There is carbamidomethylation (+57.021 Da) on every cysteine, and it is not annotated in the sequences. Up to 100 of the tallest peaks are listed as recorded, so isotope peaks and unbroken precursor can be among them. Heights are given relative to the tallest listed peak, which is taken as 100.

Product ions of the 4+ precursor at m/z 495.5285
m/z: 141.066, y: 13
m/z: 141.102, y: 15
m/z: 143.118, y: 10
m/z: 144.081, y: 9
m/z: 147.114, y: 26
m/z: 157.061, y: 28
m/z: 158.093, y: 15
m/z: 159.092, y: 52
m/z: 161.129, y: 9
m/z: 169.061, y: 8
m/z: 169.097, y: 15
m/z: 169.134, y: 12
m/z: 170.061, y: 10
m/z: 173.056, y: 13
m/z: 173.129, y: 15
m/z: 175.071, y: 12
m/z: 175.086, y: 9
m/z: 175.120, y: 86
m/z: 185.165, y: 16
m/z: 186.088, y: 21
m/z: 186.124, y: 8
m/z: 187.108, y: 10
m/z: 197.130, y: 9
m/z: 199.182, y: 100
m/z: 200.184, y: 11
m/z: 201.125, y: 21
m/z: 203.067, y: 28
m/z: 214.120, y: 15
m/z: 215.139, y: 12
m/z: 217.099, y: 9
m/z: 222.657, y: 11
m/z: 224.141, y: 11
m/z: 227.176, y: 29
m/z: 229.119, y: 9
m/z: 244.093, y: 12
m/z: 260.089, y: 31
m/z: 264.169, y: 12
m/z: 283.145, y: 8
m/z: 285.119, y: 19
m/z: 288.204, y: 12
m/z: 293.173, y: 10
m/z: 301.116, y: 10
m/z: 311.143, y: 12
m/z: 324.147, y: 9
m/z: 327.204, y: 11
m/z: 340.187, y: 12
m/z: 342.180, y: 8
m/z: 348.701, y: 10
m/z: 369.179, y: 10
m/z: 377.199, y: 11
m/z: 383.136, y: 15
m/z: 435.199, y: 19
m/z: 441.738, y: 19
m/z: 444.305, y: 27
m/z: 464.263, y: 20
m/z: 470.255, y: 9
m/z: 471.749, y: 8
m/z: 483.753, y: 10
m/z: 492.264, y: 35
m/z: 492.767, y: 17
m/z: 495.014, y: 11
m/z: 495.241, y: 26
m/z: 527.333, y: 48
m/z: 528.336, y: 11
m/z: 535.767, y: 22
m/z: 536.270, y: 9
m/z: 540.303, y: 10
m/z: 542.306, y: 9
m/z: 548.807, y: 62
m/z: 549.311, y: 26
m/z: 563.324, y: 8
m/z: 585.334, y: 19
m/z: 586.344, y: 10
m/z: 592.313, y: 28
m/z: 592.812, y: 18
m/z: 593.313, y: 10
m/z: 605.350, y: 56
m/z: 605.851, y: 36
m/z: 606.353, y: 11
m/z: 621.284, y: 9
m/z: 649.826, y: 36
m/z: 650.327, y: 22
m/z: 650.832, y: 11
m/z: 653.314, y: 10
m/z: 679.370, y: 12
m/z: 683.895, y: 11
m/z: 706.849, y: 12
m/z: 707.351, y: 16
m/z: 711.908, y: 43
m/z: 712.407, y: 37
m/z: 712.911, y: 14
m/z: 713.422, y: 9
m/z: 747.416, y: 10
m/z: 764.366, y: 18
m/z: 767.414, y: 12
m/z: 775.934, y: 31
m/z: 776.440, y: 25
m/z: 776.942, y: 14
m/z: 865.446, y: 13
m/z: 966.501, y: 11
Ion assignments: y(1) 175.120, y(3) 444.305, y(3) 2+ 222.657, y(5) 2+ 348.701, y(6) 2+ 441.738, y(7) 2+ 492.264, y(8) 2+ 548.807, y(9) 2+ 605.350, y(12) 2+ 711.908, y(13) 2+ 747.416, y(14) 2+ 775.934, b(2) 227.176, y(1)-NH3 158.093, y(4)-NH3 542.306, y(5)-NH3 679.370, y(5)-NH3 2+ 340.187, y(6)-NH3 865.446, y(7)-NH3 966.501, y(7)-NH3 2+ 483.753, y(14)-NH3 2+ 767.414, a(2) 199.182, internal DG 173.056, internal IS-CO 173.129, internal SD-CO 175.071, internal GAG 186.088, internal IT-H2O 197.130, internal IS 201.125, internal SD 203.067, internal GGV 214.120, internal IT 215.139, internal DL 229.119, internal DGA 244.093, internal SDG 260.089, internal DGAG 301.116, internal WH 324.147, internal GGVI 327.204, imm W 159.092, a(2) iso1 200.184, y(7) 2+ iso1 492.767, y(8) 2+ iso1 549.311, y(9) 2+ iso1 605.851, y(9) 2+ iso2 606.353, y(12) 2+ iso1 712.407, y(12) 2+ iso2 712.911, y(14) 2+ iso1 776.440, y(14) 2+ iso2 776.942
ID: IISDGAGGVIITWHDLRR
Posterior probability: 99%
Chemical formula: C88H143N27O25; Theoretical neutral mass: 1978.0748 Da; Share of listed intensity explained: 58%; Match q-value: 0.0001; From protein: Exported protein (KsCSTR_01660, Q1PUX8); Taxon: Kuenenia stuttgartiensis; Precursor neutral mass: 1978.085 Da; Residues whose order the peaks leave open: S3-D4, G7-V9, H14-D15, L16-R17

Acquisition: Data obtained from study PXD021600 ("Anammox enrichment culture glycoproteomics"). The study's record names Candidatus Kuenenia stuttgartensis and Candidatus Brocadia sapporoensis. The sample: material: enrichment culture biomass. The protein sample was treated with trypsin for digestion. Setup: Q Exactive, HCD.